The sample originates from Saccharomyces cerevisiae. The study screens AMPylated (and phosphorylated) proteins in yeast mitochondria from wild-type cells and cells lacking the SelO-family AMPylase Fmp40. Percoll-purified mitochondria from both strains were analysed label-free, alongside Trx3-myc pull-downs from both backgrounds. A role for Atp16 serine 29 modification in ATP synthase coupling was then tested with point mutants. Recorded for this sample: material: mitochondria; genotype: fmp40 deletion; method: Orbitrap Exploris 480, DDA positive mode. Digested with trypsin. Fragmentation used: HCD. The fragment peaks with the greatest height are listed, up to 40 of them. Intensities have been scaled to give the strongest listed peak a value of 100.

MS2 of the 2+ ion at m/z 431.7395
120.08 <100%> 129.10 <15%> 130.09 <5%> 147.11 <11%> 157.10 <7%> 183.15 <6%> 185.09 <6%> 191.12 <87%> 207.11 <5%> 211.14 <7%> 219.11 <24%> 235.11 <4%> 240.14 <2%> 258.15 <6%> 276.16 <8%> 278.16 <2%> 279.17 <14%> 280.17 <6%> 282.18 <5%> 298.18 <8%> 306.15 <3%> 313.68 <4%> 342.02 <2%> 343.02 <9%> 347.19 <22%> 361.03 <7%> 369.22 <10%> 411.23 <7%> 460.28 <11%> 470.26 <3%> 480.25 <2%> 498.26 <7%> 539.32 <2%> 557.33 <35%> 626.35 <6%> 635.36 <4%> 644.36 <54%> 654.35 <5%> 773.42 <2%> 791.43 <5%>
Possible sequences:
- AFSPLAEK	99%
Share of listed intensity explained: 92%
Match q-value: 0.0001
Organism: Saccharomyces cerevisiae
Measured neutral mass: 861.464 Da
Fragment matches: [(120.08, "Imm-F"), (191.12, "a_2"), (644.36, "y_6"), (557.33, "y_5"), (219.11, "b_2"), (347.19, "y_3"), (129.10, "y_1-H2O"), (279.17, "y_5²⁺"), (460.28, "y_4"), (147.11, "y_1"), (369.22, "int. SPLA"), (276.16, "y_2"), (298.18, "int. SPL"), (211.14, "int. PL"), (157.10, "int. SP-CO"), (411.23, "int. PLAE"), (280.17, "int. SPL-H2O"), (183.15, "int. PL-CO"), (626.35, "y_6-H2O"), (185.09, "int. SP"), (258.15, "y_2-H2O"), (282.18, "int. PLA"), (791.43, "y_7"), (207.11, "int. FS-CO"), (130.09, "y_1-NH3"), (313.68, "y_6-H2O²⁺"), (235.11, "int. FS"), (306.15, "b_3"), (773.42, "y_7-H2O"), (539.32, "y_5-H2O")]